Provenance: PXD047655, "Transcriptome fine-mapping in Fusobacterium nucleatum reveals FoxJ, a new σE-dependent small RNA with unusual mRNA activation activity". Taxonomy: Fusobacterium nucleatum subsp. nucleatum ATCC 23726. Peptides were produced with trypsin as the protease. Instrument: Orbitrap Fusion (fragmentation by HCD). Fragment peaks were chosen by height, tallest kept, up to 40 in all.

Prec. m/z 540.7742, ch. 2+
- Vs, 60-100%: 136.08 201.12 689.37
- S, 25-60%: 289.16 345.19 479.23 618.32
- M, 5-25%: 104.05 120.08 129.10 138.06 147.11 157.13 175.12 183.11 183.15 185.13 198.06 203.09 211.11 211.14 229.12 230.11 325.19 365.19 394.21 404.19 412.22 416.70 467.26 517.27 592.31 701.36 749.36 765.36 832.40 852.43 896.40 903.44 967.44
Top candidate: EVYPLNSMK
Chance of being right: 99%
Molecular formula: C48H77N11O15S; Calculated mass: 1079.5321 Da; Precursor error: +1.6 ppm; Intensity explained: 59%; Backbone bonds with an ion: 6 of 8; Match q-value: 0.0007; Protein match: L-serine ammonia-lyase (sdaA, D5RCJ4); Location: 125-133; Precursor neutral mass: 1079.534 Da; Order not shown by the fragments: E1-V2, S7-M8
Assignments: 147.11 = y1+, 365.19 = y3+, 479.23 = y4+, 592.31 = y5+, 689.37 = y6+, 345.19 = y6++, 852.43 = y7+, 229.12 = b2+, 129.10 = y1-H2O+, 211.11 = b2-H2O+, 201.12 = a2+, 183.15 = internal PL-CO, 211.14 = internal PL, 325.19 = internal PLN, 412.22 = internal PLNS, 104.05 = immonium M, 136.08 = immonium Y
Likely also present: IAM(+15.99)MTLDGGR (2+, m/z 540.76): 175.12 = y1+, 185.13 = b2+, 289.16 = y3+, 404.19 = y4+, 517.27 = y5+, 618.32 = y6+, 749.36 = y7+, 896.40 = y8+, 967.44 = y9+